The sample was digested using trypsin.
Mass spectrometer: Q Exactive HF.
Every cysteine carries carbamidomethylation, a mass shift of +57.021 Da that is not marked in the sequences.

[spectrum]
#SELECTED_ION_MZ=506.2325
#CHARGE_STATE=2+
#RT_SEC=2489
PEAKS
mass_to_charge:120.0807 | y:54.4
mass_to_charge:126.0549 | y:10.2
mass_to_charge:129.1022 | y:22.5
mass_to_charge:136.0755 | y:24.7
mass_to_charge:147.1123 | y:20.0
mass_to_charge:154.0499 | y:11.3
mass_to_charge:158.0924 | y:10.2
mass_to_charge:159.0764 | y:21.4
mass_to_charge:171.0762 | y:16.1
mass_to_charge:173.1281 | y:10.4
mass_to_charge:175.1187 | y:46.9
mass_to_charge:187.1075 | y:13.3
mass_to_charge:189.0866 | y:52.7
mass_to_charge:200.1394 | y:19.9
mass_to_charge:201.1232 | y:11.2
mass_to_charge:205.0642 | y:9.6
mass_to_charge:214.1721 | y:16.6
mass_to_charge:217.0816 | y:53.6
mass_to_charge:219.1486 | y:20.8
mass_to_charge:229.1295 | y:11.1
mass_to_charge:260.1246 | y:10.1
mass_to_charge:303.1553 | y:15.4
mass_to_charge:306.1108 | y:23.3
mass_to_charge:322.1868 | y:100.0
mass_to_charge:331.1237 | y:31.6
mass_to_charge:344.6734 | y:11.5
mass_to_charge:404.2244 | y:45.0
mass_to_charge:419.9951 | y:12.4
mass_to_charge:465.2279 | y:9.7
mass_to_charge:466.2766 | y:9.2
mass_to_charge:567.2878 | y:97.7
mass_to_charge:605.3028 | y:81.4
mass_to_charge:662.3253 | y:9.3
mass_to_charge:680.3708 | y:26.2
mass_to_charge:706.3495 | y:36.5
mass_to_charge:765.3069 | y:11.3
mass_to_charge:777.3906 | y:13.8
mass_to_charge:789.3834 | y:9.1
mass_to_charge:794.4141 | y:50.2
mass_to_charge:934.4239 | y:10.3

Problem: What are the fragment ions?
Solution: 175.1187 [y1 +R], 322.1868 [y2 +F], 605.3028 [y5 +PAD], 303.1553 [y5++], 706.3495 [y6 +T], 159.0764 [b2 +TG], 306.1108 [b3 +M[Oxidation]], 158.0924 [y1-NH3], 344.6734 [y6-H2O++], 789.3834 [y7-CH4SO], 120.0807 [immonium F]

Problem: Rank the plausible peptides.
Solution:
- TGM[Oxidation]TPADFR [99%]